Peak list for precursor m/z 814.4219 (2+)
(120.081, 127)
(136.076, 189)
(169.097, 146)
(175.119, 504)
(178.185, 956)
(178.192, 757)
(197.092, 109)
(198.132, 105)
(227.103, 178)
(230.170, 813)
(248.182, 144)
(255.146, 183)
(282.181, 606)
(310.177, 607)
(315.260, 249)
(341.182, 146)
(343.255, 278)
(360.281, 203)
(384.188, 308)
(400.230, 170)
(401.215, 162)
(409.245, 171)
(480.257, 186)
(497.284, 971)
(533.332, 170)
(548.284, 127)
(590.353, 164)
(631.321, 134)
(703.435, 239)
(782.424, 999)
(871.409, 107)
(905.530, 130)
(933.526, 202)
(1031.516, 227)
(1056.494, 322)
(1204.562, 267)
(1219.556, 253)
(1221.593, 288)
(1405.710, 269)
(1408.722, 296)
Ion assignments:
ion	m/z
y1	175.12
y3	401.22
y4	548.28
b1	343.26
b2	533.33
b3	590.35
b4	703.44
b6	933.53
y3-NH3	384.19
y5-CH4SO	631.32
y9-CH4SO	1031.52
y10-CH4SO	1221.59
a1	315.26
a6	905.53
parent-CH4SO++	782.42
Imm-F	120.08
cleaved tag	230.17
Proposed sequence: [TMT6plex]-LW[Trp->Kynurenin]GLTEM[Oxidation]FPER
How sure: fairly high, 90%
Other possibilities: none found
Modified residues: a TMT 6/10/11-plex tag on the N-terminus, oxidation to kynurenine on W2 and oxidation on M7
Elemental formula: C71[13C]4H115N16[15N]O21S
Monoisotopic mass: 1626.8279 Da
Mass error: +0.8 ppm
Intensity explained: 41%
Cleavages seen: 8 of 10
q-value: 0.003
Protein's organism: Homo sapiens
Order not shown by the fragments: T5-E6, P9-E10

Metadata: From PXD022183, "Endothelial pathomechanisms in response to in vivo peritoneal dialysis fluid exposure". organism=Homo sapiens. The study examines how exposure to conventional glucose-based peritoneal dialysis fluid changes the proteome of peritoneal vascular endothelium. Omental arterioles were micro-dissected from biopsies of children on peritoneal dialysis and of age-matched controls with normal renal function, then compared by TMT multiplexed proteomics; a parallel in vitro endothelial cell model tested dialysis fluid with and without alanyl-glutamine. Digestion was done with trypsin. Instrument used: Q Exactive. Fragmentation used: HCD.